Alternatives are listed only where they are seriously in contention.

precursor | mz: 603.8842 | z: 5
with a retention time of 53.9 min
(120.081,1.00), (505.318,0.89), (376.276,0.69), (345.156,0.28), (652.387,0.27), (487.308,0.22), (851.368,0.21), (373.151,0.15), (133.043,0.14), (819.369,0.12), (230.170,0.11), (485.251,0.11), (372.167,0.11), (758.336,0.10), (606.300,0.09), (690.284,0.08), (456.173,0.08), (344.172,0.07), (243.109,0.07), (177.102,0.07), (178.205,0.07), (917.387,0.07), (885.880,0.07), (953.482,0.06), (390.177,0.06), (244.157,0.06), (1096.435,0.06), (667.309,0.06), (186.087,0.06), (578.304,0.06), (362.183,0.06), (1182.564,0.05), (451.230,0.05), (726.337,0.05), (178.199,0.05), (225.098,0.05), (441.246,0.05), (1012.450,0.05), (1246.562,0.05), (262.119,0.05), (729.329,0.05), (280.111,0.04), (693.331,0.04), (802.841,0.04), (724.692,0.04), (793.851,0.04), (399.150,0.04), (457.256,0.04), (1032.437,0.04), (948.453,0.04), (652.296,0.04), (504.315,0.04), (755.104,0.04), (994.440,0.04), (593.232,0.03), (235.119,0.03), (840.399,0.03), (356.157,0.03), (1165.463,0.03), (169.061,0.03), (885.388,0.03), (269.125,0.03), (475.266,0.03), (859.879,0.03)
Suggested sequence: QGGFLPGGGSLHSAM[+15.9949]TPHGPDADC[+57.0215]FEK[+229.1629] - 55%
Fragment assignments:
- y1, 376.276
- y2, 505.318
- y3, 652.387
- b2, 186.087
- b3, 243.109
- b4, 390.177
- y2-18, 487.308
- y2-18(2+), 244.157
- b2-17, 169.061
- b3-18, 225.098
- b4-18, 372.167
- b4-17, 373.151
- b5-18, 485.251
- b10-18, 840.399
- b11-18, 953.482
- a4, 362.183
- int(PH), 235.119
- int(GGF), 262.119
- int(PGGG), 269.125
- int(PGGGS), 356.157
- int(PDAD), 399.150
- F immonium, 120.081
- C(cam) immonium, 133.043
- whole tag, 230.170

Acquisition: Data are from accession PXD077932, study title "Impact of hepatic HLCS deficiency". The sample was taken from Mus musculus. Sample conditions: run type: fraction series; material: liver; genotype: Hlcs floxed; time: 24 h fasted; tmt mix: eGFP-injected control and iCre-injected Hlcs liver knockout; fraction: 19. Digest: trypsin. Fragmentation by HCD; spectra measured on Orbitrap Fusion Lumos.